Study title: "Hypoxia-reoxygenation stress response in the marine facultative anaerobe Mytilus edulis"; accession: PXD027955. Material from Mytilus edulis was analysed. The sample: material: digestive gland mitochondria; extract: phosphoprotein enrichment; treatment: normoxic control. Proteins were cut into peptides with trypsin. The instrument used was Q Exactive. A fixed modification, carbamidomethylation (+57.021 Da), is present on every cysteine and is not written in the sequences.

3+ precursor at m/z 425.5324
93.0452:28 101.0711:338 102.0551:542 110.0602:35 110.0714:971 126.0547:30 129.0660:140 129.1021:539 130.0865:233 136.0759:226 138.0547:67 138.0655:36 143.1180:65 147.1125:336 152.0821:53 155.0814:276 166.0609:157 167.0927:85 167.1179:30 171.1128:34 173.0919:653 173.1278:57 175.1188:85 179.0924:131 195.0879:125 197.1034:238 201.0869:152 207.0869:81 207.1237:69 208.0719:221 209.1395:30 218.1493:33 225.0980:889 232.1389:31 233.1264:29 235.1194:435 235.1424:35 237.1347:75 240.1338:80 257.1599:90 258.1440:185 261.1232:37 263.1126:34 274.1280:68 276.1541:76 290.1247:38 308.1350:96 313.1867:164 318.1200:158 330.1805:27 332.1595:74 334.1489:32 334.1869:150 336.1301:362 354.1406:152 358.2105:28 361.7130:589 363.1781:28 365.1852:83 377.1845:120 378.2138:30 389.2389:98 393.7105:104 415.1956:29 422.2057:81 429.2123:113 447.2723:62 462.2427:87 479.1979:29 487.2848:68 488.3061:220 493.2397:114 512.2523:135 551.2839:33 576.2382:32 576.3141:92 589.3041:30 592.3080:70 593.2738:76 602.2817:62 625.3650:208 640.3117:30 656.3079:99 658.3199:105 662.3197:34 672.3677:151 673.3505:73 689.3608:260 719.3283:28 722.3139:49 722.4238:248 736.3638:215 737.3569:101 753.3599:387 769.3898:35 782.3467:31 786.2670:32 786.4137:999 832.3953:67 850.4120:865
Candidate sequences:
1. AESHPPYAM[Oxidation]QK (prob. 99%)
Cleavages seen: 8 of 10 | Species: Mytilus edulis | Observed mass: 1273.575 Da
Peaks accounted for:
  101.0711 Q immonium
  102.0551 E immonium
  110.0714 H immonium
  129.1021 y1-H2O+
  130.0865 y1-NH3+
  136.0759 Y immonium
  147.1125 y1+
  173.0919 a2+
  201.0869 b2+
  257.1599 y2-H2O+
  258.1440 y2-NH3+
  332.1595 int. PYA
  336.1301 int. ESH-H2O
  354.1406 int. ESH
  358.2105 y3-CH4SO+
  377.1845 y6++
  422.2057 y3+
  429.2123 int. PPYA
  479.1979 int. PYAM[Oxidation]
  493.2397 y4+
  592.3080 y5-CH4SO+
  593.2738 y10-H2O++
  602.2817 y10++
  656.3079 y5+
  689.3608 y6-CH4SO+
  753.3599 y6+
  782.3467 b7+
  786.4137 y7-CH4SO+
  850.4120 y7+